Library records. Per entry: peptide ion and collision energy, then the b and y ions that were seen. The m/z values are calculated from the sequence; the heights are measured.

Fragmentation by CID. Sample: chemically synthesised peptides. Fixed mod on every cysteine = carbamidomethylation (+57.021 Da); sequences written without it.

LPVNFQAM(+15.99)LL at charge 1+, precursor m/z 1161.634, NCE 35
424.255 3 b4
463.258 2 y4
571.324 14 b5
591.317 8 y5
699.382 30 b6
738.385 11 y6
770.420 28 b7
852.428 17 y7
917.455 62 b8
951.497 3 y8
1030.539 100 b9
1048.550 15 y9

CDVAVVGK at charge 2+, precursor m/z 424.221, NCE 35
147.113 7 y1
201.639 2 y4^2
204.134 51 y2
276.065 53 b2
286.692 2 y6^2
303.203 74 y3
375.133 55 b3
402.271 32 y4
446.170 16 b4
473.308 93 y5
545.239 37 b5
572.377 100 y6
644.307 20 b6
687.404 11 y7
701.329 3 b7

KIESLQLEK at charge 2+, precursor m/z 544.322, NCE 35
242.186 6 b2
276.155 4 y2
371.229 6 b3
389.239 7 y3
458.261 2 b4
480.274 1 y8^2
517.298 6 y4
571.345 5 b5
630.382 6 y5
699.404 8 b6
717.414 29 y6
812.488 10 b7
846.457 100 y7
941.530 23 b8
959.541 83 y8

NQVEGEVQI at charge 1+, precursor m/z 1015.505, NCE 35
342.177 6 b3
359.229 1 y3
471.220 13 b4
528.241 5 b5
545.293 4 y5
657.284 44 b6
674.336 17 y6
756.352 100 b7
773.404 21 y7
884.411 73 b8
901.463 3 y8

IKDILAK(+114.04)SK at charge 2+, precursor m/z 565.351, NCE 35
234.145 7 y2
242.186 15 b2
292.194 4 b5^2
357.213 16 b3
470.297 13 b4
476.283 19 y3
492.298 1 b8^2
508.809 51 y8^2
547.320 50 y4
583.381 12 b5
654.419 7 b6
660.404 44 y5
773.488 23 y6
888.515 100 y7
896.556 9 b7
983.588 7 b8

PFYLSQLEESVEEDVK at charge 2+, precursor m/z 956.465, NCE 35
361.208 7 y3
408.192 37 b3
490.251 17 y4
521.276 17 b4
588.785 3 y10^2
608.308 17 b5
619.293 37 y5
718.362 37 y6
736.366 33 b6
805.394 67 y7
834.404 13 y14^2
849.451 43 b7
907.938 3 y15^2
934.436 53 y8
978.493 20 b8
1063.479 100 y9
1107.536 33 b9
1176.563 63 y10
1194.568 13 b10
1293.636 3 b11
1304.622 27 y11
1391.654 93 y12
1422.679 13 b12
1504.738 27 y13
1551.721 7 b13
1666.748 17 b14
1667.801 30 y14
1765.817 10 b15

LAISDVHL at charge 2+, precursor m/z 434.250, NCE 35
185.128 39 b2
269.161 2 y2
298.213 11 b3
342.190 26 y6^2
368.229 12 y3
377.708 2 y7^2
385.245 4 b4
483.256 8 y4
500.271 5 b5
570.288 48 y5
683.372 100 y6
754.409 9 y7

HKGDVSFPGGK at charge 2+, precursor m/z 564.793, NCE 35
204.134 2 y2
261.156 3 y3
266.161 19 b2
358.208 42 y4
438.210 10 b4
491.741 1 b10^2
496.264 58 y10^2
505.277 5 y5
537.278 6 b5
592.309 8 y6
624.310 3 b6
691.377 16 y7
771.378 24 b7
806.404 6 y8
863.426 100 y9
868.431 2 b8
925.453 3 b9
982.474 4 b10
991.521 10 y10

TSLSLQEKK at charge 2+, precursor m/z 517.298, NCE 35
147.113 2 y1
189.087 12 b2
266.658 1 y4^2
275.208 35 y2
302.171 2 b3
323.200 1 y5^2
366.716 6 y6^2
389.203 5 b4
404.250 8 y3
423.258 80 y7^2
466.774 38 y8^2
502.287 7 b5
532.309 14 y4
630.346 3 b6
645.393 32 y5
732.425 100 y6
759.388 21 b7
845.509 50 y7
887.483 11 b8
932.541 4 y8

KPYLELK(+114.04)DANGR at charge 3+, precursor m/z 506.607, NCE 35
175.119 7 y1
195.113 1 b3^2
209.114 5 y4^2
226.155 13 b2
232.140 7 y2
316.176 2 b5^2
346.183 21 y3
372.718 6 b6^2
387.696 29 y6^2
389.218 11 b3
417.220 47 y4
444.238 31 y7^2
493.787 100 b7^2
532.247 100 y5
551.301 30 b8^2
565.302 20 y9^2
586.819 12 b9^2
631.345 27 b5
643.841 9 b10^2
646.833 32 y10^2
672.351 8 b11^2
695.360 55 y11^2
744.429 25 b6
774.385 6 y6
887.469 1 y7

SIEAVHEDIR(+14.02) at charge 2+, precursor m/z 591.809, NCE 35
189.135 4 y1
201.123 4 b2
302.219 89 y2
330.166 3 b3
342.177 3 y5^2
391.711 1 y6^2
401.203 9 b4
417.246 3 y3
427.230 6 y7^2
491.751 15 y8^2
500.271 3 b5
546.288 9 y4
548.293 1 y9^2
637.330 6 b6
683.347 36 y5
766.373 3 b7
782.416 12 y6
853.453 8 y7
881.400 100 b8
982.495 8 y8
994.484 2 b9

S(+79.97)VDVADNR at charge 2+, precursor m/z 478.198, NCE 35
175.119 7 y1
238.117 1 y4^2
267.074 14 b2
289.162 100 y2
345.164 5 y6^2
382.101 31 b3
394.698 3 y7^2
404.189 43 y3
552.207 14 b5
574.294 30 y5
667.233 11 b6
689.321 43 y6
781.276 2 b7